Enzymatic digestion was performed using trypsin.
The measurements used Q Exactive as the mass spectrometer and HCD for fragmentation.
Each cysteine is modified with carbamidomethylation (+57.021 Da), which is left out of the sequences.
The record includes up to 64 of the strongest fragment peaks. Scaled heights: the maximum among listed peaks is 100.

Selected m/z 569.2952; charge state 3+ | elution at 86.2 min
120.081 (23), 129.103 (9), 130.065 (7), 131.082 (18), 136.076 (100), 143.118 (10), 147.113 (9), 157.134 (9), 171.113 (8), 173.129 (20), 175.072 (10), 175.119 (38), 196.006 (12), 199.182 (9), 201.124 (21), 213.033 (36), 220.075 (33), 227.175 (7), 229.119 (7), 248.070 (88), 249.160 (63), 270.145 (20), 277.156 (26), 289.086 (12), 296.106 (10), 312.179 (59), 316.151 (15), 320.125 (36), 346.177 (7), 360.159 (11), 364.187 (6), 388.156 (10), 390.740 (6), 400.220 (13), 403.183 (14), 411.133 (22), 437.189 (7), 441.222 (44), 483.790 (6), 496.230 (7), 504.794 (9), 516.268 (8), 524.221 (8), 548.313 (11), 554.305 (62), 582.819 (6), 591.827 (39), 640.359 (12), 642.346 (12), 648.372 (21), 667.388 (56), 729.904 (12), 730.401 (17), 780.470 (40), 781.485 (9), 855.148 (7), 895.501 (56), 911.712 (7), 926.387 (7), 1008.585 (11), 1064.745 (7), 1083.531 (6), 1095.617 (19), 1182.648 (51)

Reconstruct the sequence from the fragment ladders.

Precursor m/z 569.2952 at 3+ works out to 1704.864 Da neutral mass.

y ions: C-terminus first, starting mass water plus a proton (19.018):
y1 175.119: +156.101 = R
y2 312.179: +137.060 = H
y3 441.222: +129.043 = E
y4 554.305: +113.083 = L/I
y5 667.388: +113.083 = L/I
y6 780.470: +113.082 = L/I
y7 895.501: +115.031 = D
y8 1008.585: +113.084 = L/I
y9 1095.617: +87.032 = S
y10 1182.648: +87.031 = S
Last y ion to MH+: 523.22 = a gap, not read here

Reading from the N-terminal end, the b series starts at a proton (1.007):
b2 248.070: +247.063 = maybe C(+57.02) + S; order not shown
b3 411.133: +163.063 = Y
b4 524.221: +113.088 = L/I
b? 926.387: +402.166 = a gap, not read here

Reading, N- to C-terminus: {247.063}YLSSLDLLLEHR (unresolved stretches are given as masses). I and L are not distinguished.

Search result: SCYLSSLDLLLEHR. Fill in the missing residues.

247.063 = SC(cam) (calculated 247.063)
Whole peptide: calculated 1704.851 Da, measured 1704.864.

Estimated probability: 0.99
Assignments: 175.12 y1; 312.18 y2; 441.22 y3; 554.31 y4; 667.39 y5; 780.47 y6; 390.74 y6^2+; 895.50 y7; 1008.59 y8; 504.79 y8^2+; 1095.62 y9; 548.31 y9^2+; 1182.65 y10; 591.83 y10^2+; 648.37 y11^2+; 729.90 y12^2+; 248.07 b2; 411.13 b3; 524.22 b4; 926.39 b8; 582.82 y10-H2O^2+; 220.08 a2; 173.13 LS-CO internal; 175.07 SS internal; 199.18 LL-CO internal; 201.12 LS internal; 227.18 LL internal; 229.12 LD internal; 249.16 YL-CO internal; 277.16 YL internal; 316.15 SLD internal; 346.18 YLS-H2O internal; 364.19 YLS internal; 403.18 SSLD internal; 437.19 CYL internal; 136.08 Imm-Y; 730.40 y12^2+ M+1